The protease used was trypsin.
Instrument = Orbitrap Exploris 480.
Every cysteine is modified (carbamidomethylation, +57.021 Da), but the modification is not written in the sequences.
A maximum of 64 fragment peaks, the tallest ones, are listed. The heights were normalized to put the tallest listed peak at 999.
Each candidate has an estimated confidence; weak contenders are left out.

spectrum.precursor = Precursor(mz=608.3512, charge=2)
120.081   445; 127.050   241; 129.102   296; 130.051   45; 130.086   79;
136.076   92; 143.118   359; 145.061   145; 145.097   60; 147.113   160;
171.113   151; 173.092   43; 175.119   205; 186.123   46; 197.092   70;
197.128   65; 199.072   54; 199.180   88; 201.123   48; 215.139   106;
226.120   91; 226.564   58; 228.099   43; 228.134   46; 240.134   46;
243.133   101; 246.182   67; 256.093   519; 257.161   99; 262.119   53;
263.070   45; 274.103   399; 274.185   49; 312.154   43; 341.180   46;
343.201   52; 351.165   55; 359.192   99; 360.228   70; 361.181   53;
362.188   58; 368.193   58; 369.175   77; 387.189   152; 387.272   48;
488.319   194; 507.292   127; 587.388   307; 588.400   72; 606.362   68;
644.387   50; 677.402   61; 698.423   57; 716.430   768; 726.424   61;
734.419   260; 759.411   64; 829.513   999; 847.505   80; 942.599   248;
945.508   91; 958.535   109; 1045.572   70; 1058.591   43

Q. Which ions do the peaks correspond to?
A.
- y1 +R, 175.119
- y2 +V, 274.185
- y3 +I, 387.272
- y4 +T, 488.319
- y5 +V, 587.388
- y6 +E, 716.430
- y7 +I, 829.513
- y8 +I, 942.599
- b2 +GS, 145.061
- b3 +E, 274.103
- b4 +I, 387.189
- y2-NH3, 257.161
- y6-H2O, 698.423
- b2-H2O, 127.050
- b3-H2O, 256.093
- b4-H2O, 369.175
- a4, 359.192
- TI-H2O internal, 197.128
- VT internal, 201.123
- TI internal, 215.139
- EI internal, 243.133

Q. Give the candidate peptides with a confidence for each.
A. GSEIIEVTIVR [0.99]

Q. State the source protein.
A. C-terminal processing peptidase (Ferpe_1946, H9UEQ2), residues 171 to 181.

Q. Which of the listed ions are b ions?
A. b2, b3 and b4.

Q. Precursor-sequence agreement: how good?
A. Referenced to the computed m/z of 608.3508, the error is +0.7 ppm.